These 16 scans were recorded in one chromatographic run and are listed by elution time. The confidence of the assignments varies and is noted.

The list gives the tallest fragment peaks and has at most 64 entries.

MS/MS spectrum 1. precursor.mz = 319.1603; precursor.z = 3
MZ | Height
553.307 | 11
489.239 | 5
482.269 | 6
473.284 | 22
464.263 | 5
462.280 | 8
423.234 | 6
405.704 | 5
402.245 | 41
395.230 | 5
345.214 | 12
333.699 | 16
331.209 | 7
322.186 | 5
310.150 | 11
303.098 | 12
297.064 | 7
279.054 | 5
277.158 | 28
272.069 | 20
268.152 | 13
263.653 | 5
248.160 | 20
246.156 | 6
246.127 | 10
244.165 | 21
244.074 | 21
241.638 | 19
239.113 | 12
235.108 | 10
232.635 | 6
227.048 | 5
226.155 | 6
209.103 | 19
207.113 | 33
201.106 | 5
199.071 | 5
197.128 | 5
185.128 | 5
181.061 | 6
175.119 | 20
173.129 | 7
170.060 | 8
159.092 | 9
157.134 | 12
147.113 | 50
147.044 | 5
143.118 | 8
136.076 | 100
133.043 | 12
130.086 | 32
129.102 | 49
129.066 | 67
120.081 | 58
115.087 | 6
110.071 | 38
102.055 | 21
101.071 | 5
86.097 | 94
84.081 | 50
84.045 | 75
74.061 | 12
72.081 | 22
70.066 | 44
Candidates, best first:
- EC[+57.0215]LAHTPK (confidence 99%)
Modified residues: carbamidomethylation on C2; Molecular formula: C40H66N12O13S; Monoisotopic mass: 954.4593 Da; Precursor error: -0.2 ppm; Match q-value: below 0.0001; From protein: Glutathione S-transferase omega-1 (Gsto1, O09131); Species: Mus musculus; Precursor neutral mass: 954.459 Da
Fragment annotation: 147.113 y1, 74.061 y1^2+, 244.165 y2, 345.214 y3, 482.269 y4, 241.638 y4^2+, 553.307 y5, 277.158 y5^2+, 333.699 y6^2+, 129.102 y1-H2O, 130.086 y1-NH3, 226.155 y2-H2O, 464.263 y4-H2O, 232.635 y4-H2O^2+, 268.152 y5-H2O^2+, 272.069 b2-H2O, 102.055 a1, 310.150 internal-AHT, 322.186 internal-LAH, 423.234 internal-LAHT, 70.066 imm(P), 84.045 imm(E-H2O), 84.081 imm(K-NH3), 86.097 imm(L/I), 110.071 imm(H), 133.043 imm(C(cam))

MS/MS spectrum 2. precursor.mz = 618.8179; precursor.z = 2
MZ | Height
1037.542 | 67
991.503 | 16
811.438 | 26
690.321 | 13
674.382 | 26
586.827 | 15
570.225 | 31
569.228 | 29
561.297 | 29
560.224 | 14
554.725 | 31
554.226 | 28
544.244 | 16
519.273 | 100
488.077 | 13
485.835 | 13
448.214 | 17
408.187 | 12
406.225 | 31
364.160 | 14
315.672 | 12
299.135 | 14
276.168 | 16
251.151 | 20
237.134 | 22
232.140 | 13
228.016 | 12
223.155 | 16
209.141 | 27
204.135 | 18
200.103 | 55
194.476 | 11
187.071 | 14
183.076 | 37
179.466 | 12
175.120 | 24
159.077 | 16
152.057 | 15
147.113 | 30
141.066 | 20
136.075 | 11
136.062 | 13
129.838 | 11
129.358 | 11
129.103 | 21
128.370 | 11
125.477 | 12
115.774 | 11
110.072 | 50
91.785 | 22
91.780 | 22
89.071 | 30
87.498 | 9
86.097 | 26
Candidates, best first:
- AQPEHIISEGR (confidence 99%)
Modified residues: none; Molecular formula: C52H85N17O18; Monoisotopic mass: 1235.6258 Da; Precursor error: -3.7 ppm; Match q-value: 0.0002; From protein: 3-mercaptopyruvate sulfurtransferase (Mpst, Q99J99); Species: Mus musculus; Precursor neutral mass: 1235.621 Da
Fragment annotation: 175.120 y1, 232.140 y2, 448.214 y4, 561.297 y5, 674.382 y6, 811.438 y7, 406.225 y7^2+, 1037.542 y9, 519.273 y9^2+, 200.103 b2, 183.076 b2-NH3, 408.187 b4-H2O, 159.077 internal-EG-CO, 187.071 internal-EG, 223.155 internal-HI-CO, 251.151 internal-HI, 364.160 internal-PEH, 86.097 imm(L/I), 110.072 imm(H)

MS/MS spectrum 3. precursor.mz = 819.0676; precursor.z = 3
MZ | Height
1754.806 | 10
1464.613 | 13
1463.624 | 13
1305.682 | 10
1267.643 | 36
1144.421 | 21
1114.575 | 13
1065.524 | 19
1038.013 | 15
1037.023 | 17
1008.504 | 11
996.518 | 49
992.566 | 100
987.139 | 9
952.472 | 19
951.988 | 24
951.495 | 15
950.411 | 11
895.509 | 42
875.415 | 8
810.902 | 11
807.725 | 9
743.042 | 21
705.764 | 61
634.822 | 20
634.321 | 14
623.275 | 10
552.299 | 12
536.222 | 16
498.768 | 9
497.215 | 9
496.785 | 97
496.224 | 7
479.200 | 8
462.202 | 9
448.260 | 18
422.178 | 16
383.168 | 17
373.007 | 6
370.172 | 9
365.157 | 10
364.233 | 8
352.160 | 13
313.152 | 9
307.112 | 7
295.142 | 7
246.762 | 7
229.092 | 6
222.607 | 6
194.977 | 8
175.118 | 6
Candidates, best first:
- GGGGPGGGGPGGGGASGGPSQPPGGGGPGIRK (confidence 90%)
Modified residues: none; Molecular formula: C100H159N37O36; Monoisotopic mass: 2454.1748 Da; Precursor error: +2.5 ppm; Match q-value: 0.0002; From protein: Far upstream element-binding protein 2 (Khsrp, Q3U0V1); Species: Mus musculus; Precursor neutral mass: 2454.181 Da
Fragment annotation: 895.509 y10, 448.260 y10^2+, 992.566 y11, 496.785 y11^2+, 951.495 y23^2+, 1008.504 y25^2+, 1037.023 y26^2+, 1065.524 y27^2+, 229.092 b4, 383.168 b6, 497.215 b8, 950.411 b15, 1463.624 b21, 552.299 y12-NH3^2+, 365.157 b6-H2O, 422.178 b7-H2O, 479.200 b8-H2O, 536.222 b9-H2O, 295.142 internal-PSQ-H2O, 313.152 internal-PSQ, 370.172 internal-GPSQ

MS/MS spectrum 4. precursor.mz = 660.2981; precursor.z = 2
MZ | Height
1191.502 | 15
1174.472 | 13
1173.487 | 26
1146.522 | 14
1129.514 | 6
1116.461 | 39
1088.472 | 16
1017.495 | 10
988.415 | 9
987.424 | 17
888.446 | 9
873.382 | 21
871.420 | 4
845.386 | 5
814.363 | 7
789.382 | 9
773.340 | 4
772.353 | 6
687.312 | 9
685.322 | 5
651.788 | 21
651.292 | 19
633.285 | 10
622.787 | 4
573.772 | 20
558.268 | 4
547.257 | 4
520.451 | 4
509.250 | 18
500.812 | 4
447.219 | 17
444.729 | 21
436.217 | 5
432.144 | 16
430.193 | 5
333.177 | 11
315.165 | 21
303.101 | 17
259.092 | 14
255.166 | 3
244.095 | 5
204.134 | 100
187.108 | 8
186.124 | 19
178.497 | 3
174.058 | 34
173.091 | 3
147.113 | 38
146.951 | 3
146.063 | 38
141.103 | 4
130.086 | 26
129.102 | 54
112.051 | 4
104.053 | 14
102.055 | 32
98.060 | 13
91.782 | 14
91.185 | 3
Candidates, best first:
- [+42.0106]-MEEVRGENEGK (confidence 99%)
Modified residues: acetylation on the N-terminus; Molecular formula: C52H86N16O22S; Monoisotopic mass: 1318.5823 Da; Precursor error: -0.5 ppm; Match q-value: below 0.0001; Precursor neutral mass: 1318.582 Da
Fragment annotation: 147.113 y1, 204.134 y2, 333.177 y3, 447.219 y4, 633.285 y6, 789.382 y7, 888.446 y8, 444.729 y8^2+, 1017.495 y9, 509.250 y9^2+, 573.772 y10^2+, 174.058 b1, 303.101 b2, 432.144 b3, 687.312 b5, 873.382 b7, 987.424 b8, 1116.461 b9, 1173.487 b10, 129.102 y1-H2O, 130.086 y1-NH3, 186.124 y2-H2O, 187.108 y2-NH3, 315.165 y3-H2O, 430.193 y4-NH3, 772.353 y7-NH3, 871.420 y8-NH3, 436.217 y8-NH3^2+, 1129.514 y10-NH3, 146.063 a1, 845.386 a7, 1088.472 a9, 651.292 parent-H2O^2+, 651.788 parent-NH3^2+, 244.095 internal-EN, 259.092 internal-EE, 102.055 imm(E), 104.053 imm(M)

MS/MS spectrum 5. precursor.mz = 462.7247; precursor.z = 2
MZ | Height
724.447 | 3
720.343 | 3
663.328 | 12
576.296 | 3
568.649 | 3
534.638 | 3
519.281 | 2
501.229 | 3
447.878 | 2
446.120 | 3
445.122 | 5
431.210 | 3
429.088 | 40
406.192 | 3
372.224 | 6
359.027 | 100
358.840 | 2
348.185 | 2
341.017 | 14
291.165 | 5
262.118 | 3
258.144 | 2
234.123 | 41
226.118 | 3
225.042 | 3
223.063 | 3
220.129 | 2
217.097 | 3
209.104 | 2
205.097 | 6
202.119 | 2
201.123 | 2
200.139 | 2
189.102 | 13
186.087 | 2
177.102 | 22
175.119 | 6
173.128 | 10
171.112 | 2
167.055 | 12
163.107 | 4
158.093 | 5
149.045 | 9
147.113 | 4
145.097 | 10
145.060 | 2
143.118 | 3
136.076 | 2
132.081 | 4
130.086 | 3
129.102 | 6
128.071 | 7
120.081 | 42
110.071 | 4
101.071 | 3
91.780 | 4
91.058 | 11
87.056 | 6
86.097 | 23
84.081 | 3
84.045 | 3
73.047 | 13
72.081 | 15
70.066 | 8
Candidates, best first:
- KEDQNYK (confidence 45%)
- anything else (confidence 55%)
Precursor neutral mass: 923.435 Da
Fragment annotation: 147.113 y1, 258.144 b2, 501.229 b4, 129.102 y1-H2O, 130.086 y1-NH3, 84.045 imm(E-H2O), 84.081 imm(K-NH3), 87.056 imm(N), 101.071 imm(Q), 136.076 imm(Y)

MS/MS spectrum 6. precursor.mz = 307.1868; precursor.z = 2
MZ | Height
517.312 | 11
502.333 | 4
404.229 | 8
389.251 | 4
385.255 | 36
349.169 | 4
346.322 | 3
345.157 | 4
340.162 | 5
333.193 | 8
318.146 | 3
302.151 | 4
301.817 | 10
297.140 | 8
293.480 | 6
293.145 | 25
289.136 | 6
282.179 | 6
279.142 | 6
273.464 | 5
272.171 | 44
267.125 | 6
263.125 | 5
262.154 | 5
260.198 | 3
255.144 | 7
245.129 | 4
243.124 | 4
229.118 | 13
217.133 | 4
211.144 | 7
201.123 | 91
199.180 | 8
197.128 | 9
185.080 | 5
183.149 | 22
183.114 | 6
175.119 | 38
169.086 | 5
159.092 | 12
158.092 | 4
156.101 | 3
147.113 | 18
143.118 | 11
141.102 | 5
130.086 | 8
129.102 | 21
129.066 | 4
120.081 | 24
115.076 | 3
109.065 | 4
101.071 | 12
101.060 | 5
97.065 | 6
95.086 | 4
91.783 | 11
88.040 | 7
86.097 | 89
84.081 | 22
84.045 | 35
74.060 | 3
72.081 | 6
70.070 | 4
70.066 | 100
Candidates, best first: not identified
Precursor neutral mass: 612.359 Da

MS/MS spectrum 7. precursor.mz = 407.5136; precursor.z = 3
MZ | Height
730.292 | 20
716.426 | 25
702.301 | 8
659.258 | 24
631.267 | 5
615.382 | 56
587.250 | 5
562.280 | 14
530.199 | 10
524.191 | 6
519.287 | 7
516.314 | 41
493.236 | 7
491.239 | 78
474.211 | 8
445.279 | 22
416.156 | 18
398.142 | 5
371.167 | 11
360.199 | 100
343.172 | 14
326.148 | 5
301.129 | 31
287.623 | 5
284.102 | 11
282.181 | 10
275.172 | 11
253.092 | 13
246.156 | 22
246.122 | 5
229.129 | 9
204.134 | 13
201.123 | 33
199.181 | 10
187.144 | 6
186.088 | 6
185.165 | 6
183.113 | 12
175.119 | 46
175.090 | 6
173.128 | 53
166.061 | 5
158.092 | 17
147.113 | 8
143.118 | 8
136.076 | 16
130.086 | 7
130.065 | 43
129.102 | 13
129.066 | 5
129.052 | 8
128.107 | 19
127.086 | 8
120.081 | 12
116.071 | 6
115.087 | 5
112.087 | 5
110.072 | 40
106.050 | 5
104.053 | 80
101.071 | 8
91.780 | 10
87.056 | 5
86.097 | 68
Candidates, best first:
- YHDWGAMNAR (confidence 99%)
Modified residues: none; Molecular formula: C53H73N17O15S; Monoisotopic mass: 1219.5193 Da; Precursor error: -0.2 ppm; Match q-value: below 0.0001; Precursor neutral mass: 1219.519 Da
Fragment annotation: 175.119 y1, 246.156 y2, 360.199 y3, 491.239 y4, 246.122 y4^2+, 562.280 y5, 301.129 b2, 416.156 b3, 659.258 b5, 730.292 b6, 158.092 y1-NH3, 229.129 y2-NH3, 343.172 y3-NH3, 474.211 y4-NH3, 398.142 b3-H2O, 702.301 a6, 101.071 internal-GA-CO, 129.066 internal-GA, 186.088 internal-NA, 253.092 internal-HD, 87.056 imm(N), 104.053 imm(M), 110.072 imm(H), 112.087 imm(R-NH3), 136.076 imm(Y)
Likely also present: VTVAGLAGK, charge 2, m/z 408.25; its peaks: 147.113 y1, 201.123 b2, 204.134 y2, 275.172 y3, 445.279 y5, 516.314 y6, 615.382 y7, 716.426 y8

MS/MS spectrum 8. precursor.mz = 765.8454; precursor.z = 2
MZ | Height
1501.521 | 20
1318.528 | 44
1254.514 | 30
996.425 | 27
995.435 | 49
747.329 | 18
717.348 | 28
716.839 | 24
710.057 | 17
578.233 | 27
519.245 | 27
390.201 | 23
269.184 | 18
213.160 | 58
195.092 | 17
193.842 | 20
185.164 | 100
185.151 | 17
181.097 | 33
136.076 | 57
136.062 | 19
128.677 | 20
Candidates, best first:
- IVYC[+57.0215]TM[+15.9949]EVEGGEK (confidence 90%)
Modified residues: carbamidomethylation on C4 and oxidation on M6; Molecular formula: C64H103N15O24S2; Monoisotopic mass: 1529.6742 Da; Precursor error: +1.3 ppm; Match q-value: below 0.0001; Precursor neutral mass: 1529.676 Da
Fragment annotation: 390.201 y4, 519.245 y5, 995.435 y9, 578.233 y10^2+, 1318.528 y11, 213.160 b2, 185.164 a2, 136.076 imm(Y)

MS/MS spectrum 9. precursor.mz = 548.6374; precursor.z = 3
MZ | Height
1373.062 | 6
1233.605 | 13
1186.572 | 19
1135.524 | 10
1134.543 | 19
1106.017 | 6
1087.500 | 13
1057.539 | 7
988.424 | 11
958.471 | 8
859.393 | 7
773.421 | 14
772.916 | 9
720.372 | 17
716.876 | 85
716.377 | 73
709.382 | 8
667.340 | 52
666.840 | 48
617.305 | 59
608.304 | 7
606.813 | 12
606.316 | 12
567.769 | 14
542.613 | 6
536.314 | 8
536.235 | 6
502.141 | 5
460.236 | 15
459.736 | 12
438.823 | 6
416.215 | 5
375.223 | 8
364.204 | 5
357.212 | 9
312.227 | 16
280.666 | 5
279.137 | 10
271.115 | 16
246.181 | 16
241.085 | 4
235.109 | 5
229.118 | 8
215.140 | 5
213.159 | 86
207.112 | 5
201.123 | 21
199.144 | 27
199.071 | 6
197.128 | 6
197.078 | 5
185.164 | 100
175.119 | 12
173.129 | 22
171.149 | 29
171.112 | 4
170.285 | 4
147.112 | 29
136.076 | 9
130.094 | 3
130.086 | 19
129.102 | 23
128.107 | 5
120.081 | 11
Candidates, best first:
- VLVVVTDGRSQDEVK (confidence 99%)
Modified residues: none; Molecular formula: C70H122N20O25; Monoisotopic mass: 1642.8890 Da; Precursor error: +0.8 ppm; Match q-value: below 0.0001; From protein: Collagen alpha-1(XII) chain (Col12a1, Q60847); Species: Mus musculus; Precursor neutral mass: 1642.890 Da
Fragment annotation: 147.112 y1, 246.181 y2, 375.223 y3, 459.736 y8^2+, 1134.543 y10, 567.769 y10^2+, 1233.605 y11, 617.305 y11^2+, 666.840 y12^2+, 716.377 y13^2+, 772.916 y14^2+, 213.159 b2, 312.227 b3, 129.102 y1-H2O, 130.086 y1-NH3, 357.212 y3-H2O, 608.304 y11-H2O^2+, 185.164 a2, 171.149 internal-VV-CO, 173.129 internal-VT-CO, 199.144 internal-VV, 201.123 internal-VT, 229.118 internal-EV, 667.340 y12^2+ isotope, 716.876 y13^2+ isotope, 773.421 y14^2+ isotope

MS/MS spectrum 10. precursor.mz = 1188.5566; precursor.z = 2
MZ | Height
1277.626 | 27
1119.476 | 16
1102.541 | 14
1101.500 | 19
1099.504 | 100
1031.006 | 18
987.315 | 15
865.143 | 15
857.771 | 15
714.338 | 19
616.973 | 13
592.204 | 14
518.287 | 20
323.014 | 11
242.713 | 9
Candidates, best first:
- C[+57.0215]HNYDLKPAKWDTSQEQQK (confidence 60%)
- anything else (confidence 40%)
Precursor neutral mass: 2375.099 Da
Fragment annotation: 1277.626 y10, 1099.504 b9, 714.338 y12-H2O^2+, 1031.006 y17-H2O^2+

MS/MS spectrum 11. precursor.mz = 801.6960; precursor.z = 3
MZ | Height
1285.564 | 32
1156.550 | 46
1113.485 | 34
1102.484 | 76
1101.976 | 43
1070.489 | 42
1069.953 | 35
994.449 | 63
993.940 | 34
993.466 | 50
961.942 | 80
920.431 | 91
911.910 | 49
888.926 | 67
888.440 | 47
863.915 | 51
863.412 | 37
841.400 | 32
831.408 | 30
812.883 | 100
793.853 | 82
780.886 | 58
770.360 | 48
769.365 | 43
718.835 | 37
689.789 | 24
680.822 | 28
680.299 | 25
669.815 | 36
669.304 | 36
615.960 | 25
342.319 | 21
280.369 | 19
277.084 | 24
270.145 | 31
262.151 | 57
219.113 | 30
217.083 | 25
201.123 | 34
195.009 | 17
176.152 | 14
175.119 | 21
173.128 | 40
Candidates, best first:
- LSSEM[+15.9949]NTSTVNSAREELM[+15.9949]ESR (confidence 99%)
Modified residues: oxidation on M5 and oxidation on M18; Molecular formula: C93H159N29O41S2; Monoisotopic mass: 2402.0690 Da; Precursor error: -1.2 ppm; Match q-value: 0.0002; From protein: Lamin-B1 (Lmnb1, P14733); Species: Mus musculus; Precursor neutral mass: 2402.066 Da
Fragment annotation: 175.119 y1, 262.151 y2, 669.304 y11^2+, 718.835 y12^2+, 769.365 y13^2+, 812.883 y14^2+, 863.412 y15^2+, 920.431 y16^2+, 993.940 y17^2+, 1101.976 y19^2+, 201.123 b2, 780.886 y14-CH4SO^2+, 831.408 y15-CH4SO^2+, 911.910 y16-NH3^2+, 961.942 y17-CH4SO^2+, 270.145 b3-H2O, 173.128 a2, 863.915 y15^2+ isotope, 994.449 y17^2+ isotope, 1102.484 y19^2+ isotope

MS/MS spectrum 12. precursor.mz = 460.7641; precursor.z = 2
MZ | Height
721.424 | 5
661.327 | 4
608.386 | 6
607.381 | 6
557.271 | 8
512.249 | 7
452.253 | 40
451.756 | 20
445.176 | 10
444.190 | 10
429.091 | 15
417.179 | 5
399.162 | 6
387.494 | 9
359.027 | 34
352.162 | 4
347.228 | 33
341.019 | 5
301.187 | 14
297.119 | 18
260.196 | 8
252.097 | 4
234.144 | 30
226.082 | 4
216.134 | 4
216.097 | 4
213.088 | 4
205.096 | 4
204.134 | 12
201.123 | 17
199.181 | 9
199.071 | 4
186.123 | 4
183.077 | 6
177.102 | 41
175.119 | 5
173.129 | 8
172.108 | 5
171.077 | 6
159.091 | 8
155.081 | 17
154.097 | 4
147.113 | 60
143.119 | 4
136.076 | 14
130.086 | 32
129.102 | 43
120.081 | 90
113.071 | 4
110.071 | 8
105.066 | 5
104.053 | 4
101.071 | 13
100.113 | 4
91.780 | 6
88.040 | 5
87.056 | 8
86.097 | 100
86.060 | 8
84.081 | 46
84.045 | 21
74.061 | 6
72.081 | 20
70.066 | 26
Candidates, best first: no peptide assigned
Precursor neutral mass: 919.514 Da

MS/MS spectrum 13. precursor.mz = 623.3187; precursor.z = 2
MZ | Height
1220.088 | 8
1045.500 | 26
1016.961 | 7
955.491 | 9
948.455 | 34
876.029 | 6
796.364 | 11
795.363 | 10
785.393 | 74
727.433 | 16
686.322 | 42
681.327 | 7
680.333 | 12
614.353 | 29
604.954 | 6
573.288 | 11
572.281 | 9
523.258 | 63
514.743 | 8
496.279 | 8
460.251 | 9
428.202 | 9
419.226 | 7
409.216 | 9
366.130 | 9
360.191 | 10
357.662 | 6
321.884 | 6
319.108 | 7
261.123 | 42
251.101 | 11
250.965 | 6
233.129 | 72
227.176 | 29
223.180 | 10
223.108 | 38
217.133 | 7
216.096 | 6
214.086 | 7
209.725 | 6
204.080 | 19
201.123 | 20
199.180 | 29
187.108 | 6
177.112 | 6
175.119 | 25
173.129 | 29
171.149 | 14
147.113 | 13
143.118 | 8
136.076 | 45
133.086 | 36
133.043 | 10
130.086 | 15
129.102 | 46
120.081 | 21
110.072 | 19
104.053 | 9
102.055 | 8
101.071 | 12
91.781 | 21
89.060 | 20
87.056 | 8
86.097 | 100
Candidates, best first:
- LSPYVNYSFR (confidence 99%)
Modified residues: none; Molecular formula: C59H84N14O16; Monoisotopic mass: 1244.6190 Da; Precursor error: +3.1 ppm; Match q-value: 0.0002; From protein: Neuronal cell adhesion molecule (Nrcam, Q810U4); Species: Mus musculus; Precursor neutral mass: 1244.623 Da
Fragment annotation: 175.119 y1, 409.216 y3, 572.281 y4, 686.322 y5, 785.393 y6, 948.455 y7, 1045.500 y8, 523.258 y8^2+, 201.123 b2, 514.743 y8-NH3^2+, 173.129 a2, 223.108 internal-YS-CO, 233.129 internal-PY-CO, 251.101 internal-YS, 261.123 internal-PY, 360.191 internal-PYV, 86.097 imm(L/I), 87.056 imm(N), 120.081 imm(F), 136.076 imm(Y)

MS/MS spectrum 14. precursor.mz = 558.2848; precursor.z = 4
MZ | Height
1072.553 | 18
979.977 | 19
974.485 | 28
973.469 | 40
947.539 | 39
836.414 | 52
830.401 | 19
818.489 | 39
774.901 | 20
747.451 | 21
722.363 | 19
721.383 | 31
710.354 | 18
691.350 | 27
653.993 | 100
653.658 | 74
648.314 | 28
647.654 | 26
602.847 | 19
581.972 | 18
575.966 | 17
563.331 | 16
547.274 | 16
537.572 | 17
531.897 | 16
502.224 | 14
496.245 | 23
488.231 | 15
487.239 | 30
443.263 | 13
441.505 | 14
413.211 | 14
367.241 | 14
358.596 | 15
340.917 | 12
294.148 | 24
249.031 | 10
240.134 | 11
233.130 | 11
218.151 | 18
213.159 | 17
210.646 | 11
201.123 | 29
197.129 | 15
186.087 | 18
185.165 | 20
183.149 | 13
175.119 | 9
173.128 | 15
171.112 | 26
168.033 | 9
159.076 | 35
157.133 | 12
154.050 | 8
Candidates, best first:
- TGISEGHTVYIVHDGFEGLAK (confidence 99%)
Modified residues: none; Molecular formula: C100H152N26O32; Monoisotopic mass: 2229.1066 Da; Precursor error: +1.6 ppm; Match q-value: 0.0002; From protein: ATP-dependent 6-phosphofructokinase, liver type (Pfkl, P12382); Species: Mus musculus; Precursor neutral mass: 2229.110 Da
Fragment annotation: 218.151 y2, 721.383 y7, 836.414 y8, 973.469 y9, 487.239 y9^2+, 1072.553 y10, 774.901 y14^2+, 979.977 y18^2+, 653.658 y18^3+, 691.350 y19^3+, 710.354 y20^3+, 159.076 b2, 488.231 b5, 201.123 y2-NH3, 653.993 y18^3+ isotope

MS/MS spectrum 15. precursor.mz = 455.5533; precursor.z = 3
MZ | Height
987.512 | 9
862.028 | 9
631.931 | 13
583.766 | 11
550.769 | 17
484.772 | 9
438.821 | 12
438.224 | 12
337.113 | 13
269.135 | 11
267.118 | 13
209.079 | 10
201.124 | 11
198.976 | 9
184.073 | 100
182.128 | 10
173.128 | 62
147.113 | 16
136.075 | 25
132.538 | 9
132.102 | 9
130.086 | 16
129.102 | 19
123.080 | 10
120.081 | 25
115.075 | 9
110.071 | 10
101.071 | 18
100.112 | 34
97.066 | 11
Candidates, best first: not identified
Precursor neutral mass: 1363.638 Da

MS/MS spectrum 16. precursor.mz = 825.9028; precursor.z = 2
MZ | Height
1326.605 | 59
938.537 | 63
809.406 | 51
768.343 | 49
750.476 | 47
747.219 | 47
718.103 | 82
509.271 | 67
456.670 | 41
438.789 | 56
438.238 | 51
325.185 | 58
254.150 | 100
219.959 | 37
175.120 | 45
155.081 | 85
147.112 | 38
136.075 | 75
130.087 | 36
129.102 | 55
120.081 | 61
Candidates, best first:
- GPVAGWM[+15.9949]NALEAYQK (confidence 90%)
Modified residues: oxidation on M7; Molecular formula: C74H111N19O22S; Monoisotopic mass: 1649.7872 Da; Precursor error: +2.3 ppm; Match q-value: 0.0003; From protein: Cytosolic non-specific dipeptidase (Cndp2, Q9D1A2); Species: Mus musculus; Precursor neutral mass: 1649.791 Da
Fragment annotation: 147.112 y1, 438.238 y3, 509.271 y4, 1326.605 y11, 155.081 b2, 254.150 b3, 325.185 b4, 129.102 y1-H2O, 130.087 y1-NH3, 136.075 imm(Y)

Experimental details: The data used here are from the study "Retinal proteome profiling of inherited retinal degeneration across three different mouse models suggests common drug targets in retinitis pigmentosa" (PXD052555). Source organism: Mus musculus. Retinal proteomes of inherited retinal degeneration mouse models were compared with age- and sex-matched wild-type mice to find shared disease pathways and possible drug targets in retinitis pigmentosa. This set holds the rd10 cohort reared in darkness to postnatal day 28, then moved to cyclic light and sampled at postnatal day 38, with 6 rd10 and 6 wild-type retinas analysed by data-dependent acquisition. Sample conditions: material: retina; genotype: Pde6b rd10 homozygous; health: retinitis pigmentosa model; time: postnatal day 38; setting: dark rearing to postnatal day 28, then cyclic light rearing for 9 days; sex: female. Peptides were produced with trypsin as the protease. Fragmentation: HCD; instrument: Q Exactive.